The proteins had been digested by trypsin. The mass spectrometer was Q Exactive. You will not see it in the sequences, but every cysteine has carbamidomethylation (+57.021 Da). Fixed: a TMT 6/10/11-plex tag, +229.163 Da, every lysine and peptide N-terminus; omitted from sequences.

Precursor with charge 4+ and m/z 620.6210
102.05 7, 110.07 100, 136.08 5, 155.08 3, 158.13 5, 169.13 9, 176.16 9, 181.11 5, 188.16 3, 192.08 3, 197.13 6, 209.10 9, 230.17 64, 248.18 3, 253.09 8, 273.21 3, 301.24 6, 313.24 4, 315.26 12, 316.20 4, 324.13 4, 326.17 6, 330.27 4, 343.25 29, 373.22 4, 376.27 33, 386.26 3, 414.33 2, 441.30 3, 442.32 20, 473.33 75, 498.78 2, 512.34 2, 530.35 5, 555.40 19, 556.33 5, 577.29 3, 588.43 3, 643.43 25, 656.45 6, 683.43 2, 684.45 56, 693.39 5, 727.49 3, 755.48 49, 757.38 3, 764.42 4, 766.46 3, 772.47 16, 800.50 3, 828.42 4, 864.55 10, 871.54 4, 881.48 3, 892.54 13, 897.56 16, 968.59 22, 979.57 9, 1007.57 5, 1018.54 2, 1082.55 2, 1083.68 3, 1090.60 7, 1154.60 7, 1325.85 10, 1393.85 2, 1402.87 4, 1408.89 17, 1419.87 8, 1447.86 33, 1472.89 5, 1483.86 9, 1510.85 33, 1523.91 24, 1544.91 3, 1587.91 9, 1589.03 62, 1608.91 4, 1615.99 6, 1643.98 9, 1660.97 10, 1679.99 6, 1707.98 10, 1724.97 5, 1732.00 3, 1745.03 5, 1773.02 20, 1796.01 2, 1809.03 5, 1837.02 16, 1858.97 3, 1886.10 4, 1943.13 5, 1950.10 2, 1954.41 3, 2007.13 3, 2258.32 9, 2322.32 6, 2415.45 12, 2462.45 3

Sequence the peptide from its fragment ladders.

For precursor m/z 620.6210 and charge 4+: neutral mass 2478.455 Da.

y ions in order from the C-terminus, measured from water plus a proton (19.018):
y1 376.27: +357.25 = K(+229.16)
y2 473.33: +97.06 = P
y3 530.35: +57.02 = G
y4 643.43: +113.08 = L/I
y5 772.47: +129.04 = E
y6 871.54: +99.07 = V
y7 968.59: +97.05 = P
y8 1325.85: +357.26 = K(+229.16)
y9 1472.89: +147.04 = M(+15.99)
y10 1587.91: +115.02 = D
y11 1724.97: +137.06 = H
y12 1796.01: +71.04 = A
Gap between the last y ion and the whole peptide (MH+): 683.45 = an open gap

Reading from the N-terminal end, the b series starts at a proton (1.007):
b1 343.25: +342.24 = L/I with the terminal +229.16
b2 442.32: +99.07 = V
b3 555.40: +113.08 = L/I
b4 684.45: +129.05 = E
b5 755.48: +71.03 = A
b6 892.54: +137.06 = H
b7 1007.57: +115.03 = D
b8 1154.60: +147.03 = M(+15.99)
b10 1608.91: +454.31 = perhaps K(+229.16) + P (order unknown)
b11 1707.98: +99.07 = V
b12 1837.02: +129.04 = E
b13 1950.10: +113.08 = L/I
b14 2007.13: +57.03 = G
Beyond the last b ion, up to the whole peptide (MH+, less water): 454.32 = perhaps K(+229.16) + P (order unknown)

The matched peptide is LVLEAHDM[+15.9949]KPVELGPK, calculated mass 2478.449 Da. The ladders do not distinguish L from I.

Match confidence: almost certain, 99%
Annotation: 110.07 = imm(H) | 473.33 = y2+ | 230.17 = cleaved tag | 684.45 = b4+ | 755.48 = b5+ | 376.27 = y1+ | 1447.86 = b9-CH4SO+ | 343.25 = b1+ | 643.43 = y4+ | 1523.91 = y10-CH4SO+ | 968.59 = y7+ | 1773.02 = b12-CH4SO+ | 442.32 = b2+ | 555.40 = b3+ | 1408.89 = y9-CH4SO+ | 1837.02 = b12+ | 772.47 = y5+ | 892.54 = b6+ | 315.26 = a1+ | 864.55 = a6+ | 1707.98 = b11+ | 1325.85 = y8+ | 1660.97 = y11-CH4SO+ | 1643.98 = b11-CH4SO+ | 979.57 = a7+ | 209.10 = int AH | 169.13 = int PV-CO | 1587.91 = y10+ | 253.09 = int HD | 1154.60 = b8+ | 102.05 = imm(E) | 1090.60 = b8-CH4SO+ | 1679.99 = a11+ | 197.13 = int PV | 656.45 = a4+ | 326.17 = int PVE | 181.11 = int AH-CO | 1809.03 = a12+ | 530.35 = y3+ | 1472.89 = y9+ | 1007.57 = b7+ | 1943.13 = b14-CH4SO+ | 1724.97 = y11+ | 324.13 = int AHD | 871.54 = y6+ | 1608.91 = b10+ | 1886.10 = b13-CH4SO+ | 727.49 = a5+ | 155.08 = int GP | 757.38 = int HDM[+15.9949]K | 1732.00 = y12-CH4SO+ | 1544.91 = b10-CH4SO+ | 2007.13 = b14+ | 414.33 = a2+ | 683.43 = int KPVE | 1950.10 = b13+ | 1796.01 = y12+ | 512.34 = y3-H2O+